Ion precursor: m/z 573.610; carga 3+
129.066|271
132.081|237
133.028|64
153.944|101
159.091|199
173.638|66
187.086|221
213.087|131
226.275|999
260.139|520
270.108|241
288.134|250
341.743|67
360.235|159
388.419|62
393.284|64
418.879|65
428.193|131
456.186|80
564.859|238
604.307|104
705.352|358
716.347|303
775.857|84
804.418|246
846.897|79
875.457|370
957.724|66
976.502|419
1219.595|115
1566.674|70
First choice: TWPDGWTAVTEDGKR
Estimated probability: 99%
Lower-ranked matches: none found
Theoretical neutral mass: 1717.8060 Da
Explained intensity: 55%
Bonds covered: 8 of 14
Source protein: Methionine aminopeptidase (CHLRE_06g279750v5, A8J1Z0)
Position in protein: 334-348
Organism: Chlamydomonas reinhardtii
Order not fixed by the main ion series: T1-W2, P3-D4, G5-W6, E11-D12, G13-R15
Labelled peaks: 360.235: y3+, 604.307: y5+, 705.352: y6+, 804.418: y7+, 875.457: y8+, 976.502: y9+, 1219.595: y11+, 716.347: y13++, 288.134: b2+, 260.139: a2+, 213.087: int. PD, 270.108: int. PDG, 456.186: int. WPDG, 159.091: Imm-W

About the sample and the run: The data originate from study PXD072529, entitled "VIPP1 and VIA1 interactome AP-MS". Organisms in this study: Synechocystis sp. PCC 6803 and Chlamydomonas reinhardtii. The sample: extract: co-immunoprecipitation eluate, in-gel trypsin digest. Digestion enzyme: trypsin. Fragmentation used: HCD.